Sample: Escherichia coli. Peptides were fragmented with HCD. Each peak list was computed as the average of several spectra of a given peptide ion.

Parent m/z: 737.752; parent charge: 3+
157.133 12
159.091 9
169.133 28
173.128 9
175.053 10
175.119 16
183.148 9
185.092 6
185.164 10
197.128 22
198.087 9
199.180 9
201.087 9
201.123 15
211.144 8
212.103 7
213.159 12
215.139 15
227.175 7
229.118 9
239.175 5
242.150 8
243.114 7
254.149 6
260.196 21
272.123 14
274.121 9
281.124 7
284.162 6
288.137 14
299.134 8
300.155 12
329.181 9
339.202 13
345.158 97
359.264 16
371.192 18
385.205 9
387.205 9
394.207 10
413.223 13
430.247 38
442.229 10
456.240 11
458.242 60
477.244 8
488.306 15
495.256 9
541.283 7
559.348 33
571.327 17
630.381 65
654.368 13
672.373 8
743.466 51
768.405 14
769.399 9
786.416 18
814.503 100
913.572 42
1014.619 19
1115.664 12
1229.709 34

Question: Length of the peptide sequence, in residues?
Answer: The peptide is 22 residues long.

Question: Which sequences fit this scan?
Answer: ACIGIITNPVNTTVAIAAEVLK (99%)

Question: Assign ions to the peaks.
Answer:
m/z 169.133: internal PV-CO
m/z 173.128: internal TV-CO
m/z 175.053: b2
m/z 185.164: internal VL-CO
m/z 197.128: internal PV
m/z 199.180: internal II-CO
m/z 201.087: internal AE
m/z 201.123: internal TV
m/z 212.103: internal NP
m/z 213.159: internal VL
m/z 215.139: internal IT
m/z 227.175: internal II
m/z 229.118: internal EV
m/z 260.196: y2
m/z 272.123: internal AAE
m/z 274.121: internal CIG
m/z 288.137: b3
m/z 300.155: internal AEV
m/z 329.181: internal ITN
m/z 345.158: b4
m/z 359.264: y3
m/z 371.192: internal AAEV
m/z 385.205: internal IAAE
m/z 387.205: internal CIGI
m/z 430.247: a5
m/z 458.242: b5
m/z 488.306: y4
m/z 559.348: y5
m/z 571.327: b6
m/z 630.381: y6
m/z 654.368: b7-H2O
m/z 672.373: b7
m/z 743.466: y7
m/z 768.405: b8-H2O
m/z 769.399: b8-H2O 13C
m/z 786.416: b8
m/z 814.503: y8
m/z 913.572: y9
m/z 1014.619: y10
m/z 1115.664: y11
m/z 1229.709: y12

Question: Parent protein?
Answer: Malate dehydrogenase (mdh, P61889), residues 112 to 133.

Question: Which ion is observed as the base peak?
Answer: m/z: 814.503 | Ion: y8 | Description: the last 8 residues (AIAAEVLK), charge 1+

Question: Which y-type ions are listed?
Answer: y2, y3, y4, y5, y6, y7, y8, y9, y10, y11 and y12.

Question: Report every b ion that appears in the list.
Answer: b2, b3, b4, b5, b6, b7 and b8.